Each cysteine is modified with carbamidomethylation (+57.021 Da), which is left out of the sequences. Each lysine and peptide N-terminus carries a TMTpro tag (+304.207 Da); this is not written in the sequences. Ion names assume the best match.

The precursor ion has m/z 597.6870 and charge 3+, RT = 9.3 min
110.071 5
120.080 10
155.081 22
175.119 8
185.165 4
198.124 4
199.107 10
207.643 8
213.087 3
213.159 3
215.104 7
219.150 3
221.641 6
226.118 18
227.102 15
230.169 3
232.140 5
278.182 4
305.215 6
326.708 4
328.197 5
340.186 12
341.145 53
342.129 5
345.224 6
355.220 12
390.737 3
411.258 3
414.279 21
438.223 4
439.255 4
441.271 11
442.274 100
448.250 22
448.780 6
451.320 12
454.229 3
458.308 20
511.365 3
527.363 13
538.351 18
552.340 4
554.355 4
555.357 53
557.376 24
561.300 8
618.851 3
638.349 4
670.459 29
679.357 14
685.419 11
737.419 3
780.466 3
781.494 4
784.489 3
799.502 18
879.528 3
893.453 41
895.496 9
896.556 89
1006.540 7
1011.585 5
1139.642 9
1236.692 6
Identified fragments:
ion	m/z
y(1)	175.119
y(2)	232.140
y(3)	345.224
y(4)	458.308
y(5)	557.376
y(6)	670.459
y(7)	799.502
y(8)	896.556
y(8)^2+	448.780
y(9)	1011.585
y(11)	1139.642
y(12)	1236.692
y(12)^2+	618.851
b(1)	442.274
b(1)^2+	221.641
b(2)	555.357
b(2)^2+	278.182
b(3)^2+	326.708
b(4)^2+	355.220
b(5)	780.466
b(5)^2+	390.737
b(6)	895.496
b(6)^2+	448.250
b(8)^2+	561.300
y(3)-NH3	328.197
y(7)-H2O	781.494
y(8)-NH3	879.528
a(1)	414.279
a(2)	527.363
int. PG	155.081
int. LV-CO	185.165
int. PE-CO	199.107
int. DP	213.087
int. LV	213.159
int. PGA	226.118
int. PE	227.102
int. PEL	340.186
int. PGAD	341.145
int. DPE	342.129
int. PELV	439.255
int. PELVL	552.340
immonium H	110.071
whole tag	305.215
Possible identities:
1. HLPGADPELVLLGR - high
Precursor mass error: +0.9 ppm; Backbone bonds with an ion: 13 of 13; Observed mass: 1790.039 Da; Residues the ladder does not order: none

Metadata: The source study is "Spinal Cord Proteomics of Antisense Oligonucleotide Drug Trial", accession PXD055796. Taxonomy: Homo sapiens. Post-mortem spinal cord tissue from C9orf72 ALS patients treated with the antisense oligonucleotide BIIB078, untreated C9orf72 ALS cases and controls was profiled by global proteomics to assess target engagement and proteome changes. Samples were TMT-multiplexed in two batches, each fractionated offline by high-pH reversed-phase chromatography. Experimental condition: run type: fraction series; material: spinal cord tissue; extract: high-pH reversed-phase peptide fraction; fraction: 87. Protein digestion was performed with trypsin. Fragmentation was carried out by HCD, with Orbitrap Astral as the instrument.